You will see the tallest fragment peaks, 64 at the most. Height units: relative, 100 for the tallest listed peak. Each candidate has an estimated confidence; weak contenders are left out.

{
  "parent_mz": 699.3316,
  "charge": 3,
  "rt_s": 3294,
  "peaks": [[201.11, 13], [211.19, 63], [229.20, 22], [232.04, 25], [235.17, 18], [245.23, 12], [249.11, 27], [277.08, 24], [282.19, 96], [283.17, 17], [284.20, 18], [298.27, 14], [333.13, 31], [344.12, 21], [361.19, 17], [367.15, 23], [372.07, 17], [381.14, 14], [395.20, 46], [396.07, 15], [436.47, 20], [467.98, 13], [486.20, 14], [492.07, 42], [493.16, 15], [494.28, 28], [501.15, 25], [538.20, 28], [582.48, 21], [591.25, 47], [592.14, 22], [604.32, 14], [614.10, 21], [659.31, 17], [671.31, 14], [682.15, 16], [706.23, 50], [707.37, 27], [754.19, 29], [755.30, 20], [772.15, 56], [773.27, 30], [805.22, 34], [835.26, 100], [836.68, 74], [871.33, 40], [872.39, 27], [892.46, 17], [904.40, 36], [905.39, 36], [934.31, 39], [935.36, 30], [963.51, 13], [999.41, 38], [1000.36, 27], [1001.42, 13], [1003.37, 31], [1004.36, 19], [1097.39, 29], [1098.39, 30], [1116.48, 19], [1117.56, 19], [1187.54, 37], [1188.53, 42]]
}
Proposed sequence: YAHEISAVQYVEDVMEGR
Certainty: almost certain
Close rivals: n/a
Molecular formula: C91H138N24O31S; Calculated monoisotopic mass: 2094.9681 Da; Error: +2.3 ppm; Intensity explained: 43%; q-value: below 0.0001; Protein: Uncharacterized N-acetyltransferase YkwB (ykwB, Q796K9); Residues: 161-178; Taxon: Bacillus subtilis; Neutral mass: 2094.973 Da
Explained peaks: y(2) = 232.04; y(3) = 361.19; y(4) = 492.07; y(5) = 591.25; y(6) = 706.23; y(7) = 835.26; y(8) = 934.31; y(9) = 1097.39; b(3) = 372.07; b(4) = 501.15; b(5) = 614.10; b(7) = 772.15; b(8) = 871.33; b(9) = 999.41; y(10)-H2O²⁺ = 604.32; b(7)-H2O = 754.19; a(3) = 344.12; y(4)+i = 493.16; y(5)+i = 592.14; y(6)+i = 707.37; b(7)+i = 773.27; b(8)+i = 872.39; y(8)+i = 935.36; b(9)+i = 1000.36

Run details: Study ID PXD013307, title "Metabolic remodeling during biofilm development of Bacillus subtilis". Origin (species): Bacillus subtilis subsp. subtilis NCIB 3610 = ATCC 6051 = DSM 10. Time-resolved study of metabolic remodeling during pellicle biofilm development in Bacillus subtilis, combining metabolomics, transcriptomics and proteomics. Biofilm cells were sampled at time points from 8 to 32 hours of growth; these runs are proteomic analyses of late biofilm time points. Recorded for this sample: strain: NCIB 3610; material: pellicle biofilm cells; time: 32 h. The peptides come from proteins digested with trypsin. Fragmentation mode: HCD. Fragment masses are of low resolution, good to about 0.5 m/z.